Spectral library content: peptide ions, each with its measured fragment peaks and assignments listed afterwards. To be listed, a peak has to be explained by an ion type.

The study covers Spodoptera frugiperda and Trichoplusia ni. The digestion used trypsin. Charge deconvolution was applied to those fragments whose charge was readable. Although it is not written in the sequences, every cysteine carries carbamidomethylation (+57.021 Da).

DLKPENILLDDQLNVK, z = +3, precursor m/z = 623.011
129.102  134 y_1-H2O
130.087  28 y_1-NH3
201.123  154 a_2
229.118  69 b_2
244.094  38 internal-EN
341.145  51 internal-PEN
360.226  64 y_3
454.231  78 internal-PENI
473.313  125 y_4
567.319  50 b_10-H2O^2+
584.339  66 y_5-NH3
680.328  84 b_6-NH3
697.353  812 b_6
716.386  129 y_6
782.438  51 a_7
793.405  72 b_7-NH3
810.435  811 b_7
831.421  835 y_7
923.522  157 b_8
944.505  999 y_8
1057.584  141 y_9
Confidence: very high

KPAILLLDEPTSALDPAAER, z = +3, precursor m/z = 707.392
175.119  174 y_1
229.117  32 internal-LD
272.150  30 y_5^2+
282.182  42 internal-PAI
395.267  42 internal-PAIL
446.240  33 y_4
523.358  34 b_5
543.290  999 y_5
636.443  122 b_6
658.312  197 y_6
749.532  58 b_7
771.405  171 y_7
842.436  117 y_8
864.560  63 b_8
929.482  239 y_9
993.596  383 b_9
1030.514  111 y_10
1127.583  40 y_11
Confidence: very high

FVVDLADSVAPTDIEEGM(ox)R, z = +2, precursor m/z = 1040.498
120.081  84 imm F
175.119  33 y_1
201.124  28 internal-DL-CO
215.104  27 internal-VD
219.150  281 a_2
229.119  58 internal-DL
247.145  341 b_2
300.156  102 internal-DLA
314.171  145 internal-VVD
328.187  106 internal-VDL
346.214  55 b_3
373.173  16 internal-ADSV
379.177  67 y_3
415.180  44 internal-DLAD
444.220  62 y_4-CH4SO
461.240  246 b_4
508.218  59 y_4
556.265  22 internal-PTDIE
573.264  37 y_5-CH4SO
574.330  81 b_5
637.260  58 y_5
645.364  63 b_6
686.348  216 y_6-CH4SO
750.347  145 y_6
760.394  40 b_7
801.368  28 y_15-H2O^2+
829.408  65 b_8-H2O
847.426  50 b_8
865.377  29 y_7
902.419  24 y_8-CH4SO
928.471  21 b_9-H2O
966.419  21 y_8
999.476  999 y_9-CH4SO
1045.459  41 y_9-H2O
1063.474  813 y_9
1070.513  992 y_10-CH4SO
1116.493  53 y_10-H2O
1134.511  711 y_10
1169.580  256 y_11-CH4SO
1233.580  168 y_11
1320.609  223 y_12
1371.641  485 y_13-CH4SO
1417.618  40 y_13-H2O
1435.638  249 y_13
1442.679  423 y_14-CH4SO
1488.663  34 y_14-H2O
1506.676  266 y_14
1555.760  104 y_15-CH4SO
1619.754  24 y_15
1670.780  127 y_16-CH4SO
1734.794  23 y_16
1769.864  43 y_17-CH4SO
Confidence: very high

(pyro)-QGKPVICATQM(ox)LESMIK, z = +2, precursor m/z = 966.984
129.103  731 y_1-H2O
130.086  69 y_1-NH3
147.113  248 y_1
260.198  148 y_2
297.154  109 b_3
310.213  103 internal-PVI
394.207  100 b_4
465.283  406 a_5
478.272  439 y_4
493.277  630 b_5
578.369  277 a_6
606.363  322 b_6
607.296  359 b_11^2+
882.970  89 y_15^2+
1066.537  105 b_10
1096.530  148 y_9
1103.582  128 y_10-CH4SO
1263.607  758 y_11-CH4SO
1327.603  417 y_11
1376.703  386 y_12-CH4SO
1440.697  238 y_12
1932.974  999 precursor
Confidence: very high

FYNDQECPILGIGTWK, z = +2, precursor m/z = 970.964
120.081  215 imm F
129.102  10 y_1-H2O
130.086  12 y_1-NH3
133.043  11 imm C(cam)
136.076  246 imm Y
147.113  50 y_1
159.092  83 imm W
183.149  60 internal-PI-CO
211.145  23 internal-PI
230.077  61 internal-ND
244.094  43 internal-DQ
258.110  48 internal-QE
278.113  72 internal-YN
283.144  541 a_2
311.139  203 b_2
316.164  28 y_2-NH3
324.230  35 internal-PIL
333.193  194 y_2
358.136  104 internal-NDQ
371.175  70 internal-CPI
373.134  31 internal-DQE
381.250  46 internal-PILG
393.141  80 internal-YND
418.140  29 internal-QEC
425.184  81 b_3
434.241  60 y_3
473.252  104 y_4-H2O
484.258  27 internal-CPIL
487.180  84 internal-NDQE
491.262  523 y_4
494.334  31 internal-PILGI
533.170  25 internal-DQEC
540.208  115 b_4
604.345  140 y_5
643.356  46 y_6-H2O
650.251  31 b_5-H2O
651.246  52 b_5-NH3
661.367  689 y_6
668.269  34 b_5
774.453  537 y_7
779.305  25 b_6-H2O
780.292  46 b_6-NH3
797.308  54 b_6
887.532  63 y_8
940.323  19 b_7-NH3
966.584  69 y_9-H2O
984.589  999 y_9
1126.607  78 y_10-H2O
1144.619  600 y_10
1256.648  43 y_11-NH3
1273.661  331 y_11
1384.694  67 y_12-NH3
1401.718  85 y_12
1516.744  200 y_13
1613.769  11 y_14-NH3
1630.790  167 y_14
Confidence: very high